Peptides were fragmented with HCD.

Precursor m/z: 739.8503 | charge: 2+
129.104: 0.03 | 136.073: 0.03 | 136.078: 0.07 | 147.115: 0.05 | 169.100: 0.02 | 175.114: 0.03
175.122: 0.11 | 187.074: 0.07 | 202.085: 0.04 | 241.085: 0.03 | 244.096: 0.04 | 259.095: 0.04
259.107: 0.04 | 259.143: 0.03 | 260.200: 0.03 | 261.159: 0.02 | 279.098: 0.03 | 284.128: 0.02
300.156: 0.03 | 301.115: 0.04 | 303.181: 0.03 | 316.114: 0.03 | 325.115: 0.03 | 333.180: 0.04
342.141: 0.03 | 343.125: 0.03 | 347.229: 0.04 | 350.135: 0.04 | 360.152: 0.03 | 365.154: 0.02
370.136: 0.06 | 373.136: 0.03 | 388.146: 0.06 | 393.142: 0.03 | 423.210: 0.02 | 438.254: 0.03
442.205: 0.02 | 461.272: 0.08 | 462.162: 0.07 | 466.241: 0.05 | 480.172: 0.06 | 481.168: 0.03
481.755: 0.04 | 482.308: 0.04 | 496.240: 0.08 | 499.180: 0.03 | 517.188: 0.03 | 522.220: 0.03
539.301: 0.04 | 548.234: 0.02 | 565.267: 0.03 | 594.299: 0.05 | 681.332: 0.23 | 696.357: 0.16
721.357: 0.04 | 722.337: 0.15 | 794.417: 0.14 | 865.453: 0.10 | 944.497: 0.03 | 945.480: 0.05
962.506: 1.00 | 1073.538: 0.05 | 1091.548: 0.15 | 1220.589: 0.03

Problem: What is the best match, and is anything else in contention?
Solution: SGGGEEPALSQYQR
Confidence in the match: almost certain, 99%
Other candidates: none

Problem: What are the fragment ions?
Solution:
mz,ion
136.08,Y immonium
175.12,y1
202.09,b3
259.10,internal-EE
259.11,b4
301.12,internal-GGGE
303.18,y2
316.11,internal-GEE
360.15,a5
370.14,b5-H2O
373.14,internal-GGEE
388.15,b5
466.24,y3
481.76,y8 2+
499.18,b6-H2O
517.19,b6
594.30,y4
681.33,y5
794.42,y6
865.45,y7
944.50,y8-H2O
945.48,y8-NH3
962.51,y8
1073.54,y9-H2O
1091.55,y9
1220.59,y10

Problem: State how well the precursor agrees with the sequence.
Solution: The calculated m/z equals 739.8471; accordingly, the error equals +4.3 ppm.